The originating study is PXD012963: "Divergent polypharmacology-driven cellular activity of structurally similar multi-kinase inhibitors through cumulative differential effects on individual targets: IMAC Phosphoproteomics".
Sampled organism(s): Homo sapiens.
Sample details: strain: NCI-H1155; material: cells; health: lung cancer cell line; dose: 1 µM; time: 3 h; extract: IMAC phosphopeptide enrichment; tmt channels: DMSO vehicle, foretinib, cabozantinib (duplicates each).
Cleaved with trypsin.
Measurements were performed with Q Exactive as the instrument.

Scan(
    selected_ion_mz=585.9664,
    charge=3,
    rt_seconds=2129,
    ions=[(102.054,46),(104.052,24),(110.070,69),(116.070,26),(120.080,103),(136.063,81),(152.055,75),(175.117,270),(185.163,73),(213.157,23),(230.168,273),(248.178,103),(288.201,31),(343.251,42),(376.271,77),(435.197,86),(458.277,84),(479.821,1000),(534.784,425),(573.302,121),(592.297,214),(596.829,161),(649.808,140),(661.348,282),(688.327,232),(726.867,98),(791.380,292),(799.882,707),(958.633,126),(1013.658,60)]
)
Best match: (+229.16)-LDDDFK(+229.16)EMER (almost certain, 99%)
Mods: a TMT 6/10/11-plex tag on the N-terminus and a TMT 6/10/11-plex tag on K6
Molecular formula: C70[13C]8H124N16[15N]2O25S
Share of listed intensity explained: 49%
Bond coverage: 8 of 9
Source protein: Endophilin-A1 (SH3GL2, Q99962)
Residues: 29-38
Organism: Homo sapiens
Observed mass: 1754.877 Da
Stretches of unproven order: F5-K6
Assigned peaks: {"534.784": "y_6^2", "661.348": "b_7^2", "230.168": "intact tag", "175.117": "y_1", "688.327": "b_4", "592.297": "y_7^2", "596.829": "b_6^2", "649.808": "y_8^2", "573.302": "b_3", "120.080": "imm(F)", "726.867": "b_8^2", "435.197": "y_3", "458.277": "b_2", "102.054": "imm(E)", "343.251": "b_1", "104.052": "imm(M)"}